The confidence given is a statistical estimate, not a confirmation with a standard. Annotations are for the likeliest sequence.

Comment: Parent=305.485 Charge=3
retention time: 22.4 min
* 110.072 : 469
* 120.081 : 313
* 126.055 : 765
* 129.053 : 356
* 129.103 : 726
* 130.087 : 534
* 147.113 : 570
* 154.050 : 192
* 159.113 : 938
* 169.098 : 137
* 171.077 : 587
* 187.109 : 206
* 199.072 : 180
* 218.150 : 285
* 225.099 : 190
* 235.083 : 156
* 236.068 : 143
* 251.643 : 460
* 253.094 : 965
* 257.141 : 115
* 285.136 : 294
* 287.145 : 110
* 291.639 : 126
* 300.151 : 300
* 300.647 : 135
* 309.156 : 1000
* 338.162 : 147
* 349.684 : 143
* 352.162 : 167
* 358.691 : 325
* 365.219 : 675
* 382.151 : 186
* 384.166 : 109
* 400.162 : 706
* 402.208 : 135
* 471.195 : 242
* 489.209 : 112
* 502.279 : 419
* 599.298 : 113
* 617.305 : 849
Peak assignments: {"y1": 147.113, "y2": 218.150, "y3": 365.219, "y4": 502.279, "y4 2+": 251.643, "y5": 617.305, "y5 2+": 309.156, "y6 2+": 358.691, "y7 2+": 402.208, "b2": 199.072, "y1-H2O": 129.103, "y1-NH3": 130.087, "y5-H2O": 599.298, "y5-H2O 2+": 300.151, "y5-NH3 2+": 300.647, "y6-H2O 2+": 349.684, "a2": 171.077, "internal SV-CO": 159.113, "internal SV-H2O": 169.098, "internal SV": 187.109, "internal DH-CO": 225.099, "internal DH": 253.094, "internal HF-CO": 257.141, "internal HF": 285.136, "internal VDH": 352.162, "internal DHF": 400.162, "imm(H)": 110.072, "imm(F)": 120.081}
Top candidate: [Gln->pyro-Glu]-QSVDHFAK, very high, 99%
Chemical formula: C41H59N11O13 | Monoisotopic mass: 913.4294 Da | Bond coverage: 7 of 7

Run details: Sample organism: Homo sapiens. The enzyme used for digestion was trypsin. The peptide ions were fragmented by HCD.